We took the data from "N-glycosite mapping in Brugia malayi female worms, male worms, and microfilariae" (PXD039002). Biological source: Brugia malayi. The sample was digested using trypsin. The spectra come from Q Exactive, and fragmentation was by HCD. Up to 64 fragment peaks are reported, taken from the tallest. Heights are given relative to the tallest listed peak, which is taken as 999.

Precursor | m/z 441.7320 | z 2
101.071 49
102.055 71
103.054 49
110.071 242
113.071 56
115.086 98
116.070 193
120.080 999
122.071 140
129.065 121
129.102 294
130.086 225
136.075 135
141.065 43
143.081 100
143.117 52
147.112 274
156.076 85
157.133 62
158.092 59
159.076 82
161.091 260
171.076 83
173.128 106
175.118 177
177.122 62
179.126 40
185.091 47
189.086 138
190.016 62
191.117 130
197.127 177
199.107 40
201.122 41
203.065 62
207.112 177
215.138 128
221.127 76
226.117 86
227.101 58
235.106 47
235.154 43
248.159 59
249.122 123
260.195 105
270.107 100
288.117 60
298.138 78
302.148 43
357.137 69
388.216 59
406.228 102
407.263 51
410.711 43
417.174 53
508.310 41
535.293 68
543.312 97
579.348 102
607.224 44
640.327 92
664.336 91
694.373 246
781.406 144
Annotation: y1 +K = 147.11 | y2 +L = 260.20 | y3 +F = 407.26 | y4 +T = 508.31 | y5 +A = 579.35 | y6 +D = 694.37 | y7 +S = 781.41 | b2 +TS = 189.09 | y1-H2O = 129.10 | y1-NH3 = 130.09 | b2-H2O = 171.08 | b4-H2O = 357.14 | a2 = 161.09 | internal DAT-H2O = 270.11 | internal DAT = 288.12 | imm F = 120.08
Putative peptide: TSDATFLK, probability 99%
Modified residues: none
Molecular formula: C39H63N9O14
Theoretical neutral mass: 881.4494 Da
Backbone bonds with an ion: 7 of 7
Protein's organism: Brugia malayi
Precursor neutral mass: 881.449 Da